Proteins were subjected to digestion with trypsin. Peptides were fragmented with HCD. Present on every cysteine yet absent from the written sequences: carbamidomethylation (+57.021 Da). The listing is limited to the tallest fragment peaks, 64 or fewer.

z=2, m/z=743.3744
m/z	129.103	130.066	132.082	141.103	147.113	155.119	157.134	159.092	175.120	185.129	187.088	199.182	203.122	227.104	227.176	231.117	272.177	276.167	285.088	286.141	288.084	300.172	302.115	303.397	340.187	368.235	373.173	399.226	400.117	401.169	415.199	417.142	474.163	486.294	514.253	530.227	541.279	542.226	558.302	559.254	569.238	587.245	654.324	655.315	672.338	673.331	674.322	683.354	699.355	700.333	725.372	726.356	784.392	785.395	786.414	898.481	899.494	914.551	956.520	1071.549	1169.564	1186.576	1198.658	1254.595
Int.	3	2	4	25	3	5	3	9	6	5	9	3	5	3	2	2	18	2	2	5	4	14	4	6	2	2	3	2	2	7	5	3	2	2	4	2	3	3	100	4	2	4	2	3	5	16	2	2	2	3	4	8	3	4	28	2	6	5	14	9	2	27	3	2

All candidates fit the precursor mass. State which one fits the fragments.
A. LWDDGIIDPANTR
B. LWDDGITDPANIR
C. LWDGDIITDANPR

A, LWDDGIIDPANTR.

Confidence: 0.99
Annotated peaks: 159.092 is imm W, 175.120 is y1, 199.182 is internal II-CO, 227.176 is internal II, 272.177 is a2, 276.167 is y2, 286.141 is internal DGI, 288.084 is internal DDG, 300.172 is b2, 302.115 is internal WD, 399.226 is internal DGII, 401.169 is internal DDGI, 415.199 is b3, 417.142 is internal WDD, 474.163 is internal WDDG, 530.227 is b4, 541.279 is y5-NH3, 558.302 is y5, 559.254 is a5, 569.238 is b5-H2O, 587.245 is b5, 655.315 is y6-H2O, 672.338 is a6, 673.331 is y6, 700.333 is b6, 786.414 is y7, 899.494 is y8, 956.520 is y9, 1071.549 is y10, 1186.576 is y11